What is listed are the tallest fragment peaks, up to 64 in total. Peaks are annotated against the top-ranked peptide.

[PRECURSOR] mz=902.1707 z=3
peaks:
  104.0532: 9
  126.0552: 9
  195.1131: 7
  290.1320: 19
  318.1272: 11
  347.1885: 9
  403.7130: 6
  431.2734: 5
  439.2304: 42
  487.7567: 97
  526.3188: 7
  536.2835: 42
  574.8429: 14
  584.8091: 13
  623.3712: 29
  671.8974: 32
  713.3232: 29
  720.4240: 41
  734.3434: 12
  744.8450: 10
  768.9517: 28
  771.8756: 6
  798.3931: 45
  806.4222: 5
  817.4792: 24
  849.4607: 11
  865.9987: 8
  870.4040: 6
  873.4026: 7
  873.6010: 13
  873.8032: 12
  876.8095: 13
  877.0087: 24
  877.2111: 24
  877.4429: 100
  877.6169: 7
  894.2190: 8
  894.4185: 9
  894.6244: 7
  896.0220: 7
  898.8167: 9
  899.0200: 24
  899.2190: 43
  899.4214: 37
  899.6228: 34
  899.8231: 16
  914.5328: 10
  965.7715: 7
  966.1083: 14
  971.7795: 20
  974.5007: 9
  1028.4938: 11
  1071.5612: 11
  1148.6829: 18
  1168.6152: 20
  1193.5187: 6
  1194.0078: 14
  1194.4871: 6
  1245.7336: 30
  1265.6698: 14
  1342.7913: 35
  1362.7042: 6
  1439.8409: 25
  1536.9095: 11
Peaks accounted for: 526.32: y10^2, 1148.68: y11 +P, 574.84: y11^2, 1245.73: y12 +P, 623.37: y12^2, 1342.79: y13 +P, 671.90: y13^2, 1439.84: y14 +P, 720.42: y14^2, 1536.91: y15 +P, 768.95: y15^2, 817.48: y16^2 +P, 866.00: y17^2 +P, 914.53: y18^2 +P, 806.42: b8, 403.71: b8^2, 439.23: b9^2 +A, 974.50: b10 +P, 487.76: b10^2, 1071.56: b11 +P, 536.28: b11^2, 1168.62: b12 +P, 584.81: b12^2, 1265.67: b13 +P, 1362.70: b14 +P, 195.11: internal PP
Best candidate: [+42.0106]-AAPEPARAAPPPPPPPPPPLGADRVVK - 90%
Mods: acetylation on the N-terminus | Calculated mass: 2703.4861 Da | Precursor mass error: +1.6 ppm | Intensity explained: 47% | Backbone bonds with an ion: 10 of 26 | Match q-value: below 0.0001 | Protein: Serine/threonine-protein phosphatase 2B catalytic subunit beta isoform (Ppp3cb, P48453) | Location: 2-28 | Order not fixed by the main ion series: A1-A8, P18-K27

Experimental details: The sample originates from Mus musculus. The sample: strain: C57BL/10J; extract: SDS lysate, MED FASP LysC and trypsin digest. Digestion: trypsin. Tandem mass spectra were obtained on Q Exactive HF by means of HCD fragmentation.